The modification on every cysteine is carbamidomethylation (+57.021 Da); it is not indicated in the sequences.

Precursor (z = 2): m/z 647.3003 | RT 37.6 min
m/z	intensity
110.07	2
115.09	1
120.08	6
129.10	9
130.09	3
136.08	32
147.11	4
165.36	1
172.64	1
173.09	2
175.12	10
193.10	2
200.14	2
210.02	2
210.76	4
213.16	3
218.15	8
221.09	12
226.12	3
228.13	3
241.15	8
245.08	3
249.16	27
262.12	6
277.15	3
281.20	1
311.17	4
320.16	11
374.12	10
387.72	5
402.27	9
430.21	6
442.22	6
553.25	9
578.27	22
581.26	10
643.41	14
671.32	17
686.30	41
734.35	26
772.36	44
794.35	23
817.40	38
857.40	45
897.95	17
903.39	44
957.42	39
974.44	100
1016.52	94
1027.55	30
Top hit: YGVAMTGEFYR (99%)
Modified residues: none | Elemental formula: C59H84N14O17S | Calculated mass: 1292.5860 Da | Precursor error: +0.1 ppm | Cleavages seen: 6 of 10 | Source protein: Uncharacterized protein (CHLRE_02g095146v5, A8JEG6) | Location: 120-130 | Protein's organism: Chlamydomonas reinhardtii | Observed mass: 1292.586 Da | Order not fixed by the main ion series: Y1-G2, G7-Y10
Annotation: immonium F 120.08; immonium Y 136.08; y1 175.12; a2 193.10; b2 221.09; internal-GVA 228.13; b3 320.16; y5 671.32; y6 772.36; y7 903.39; y8-NH3 957.42; y8 974.44

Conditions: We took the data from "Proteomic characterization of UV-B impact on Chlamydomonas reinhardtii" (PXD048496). The sample material stems from Chlamydomonas reinhardtii. Cleavage enzyme: trypsin. These spectra were measured on Q Exactive HF.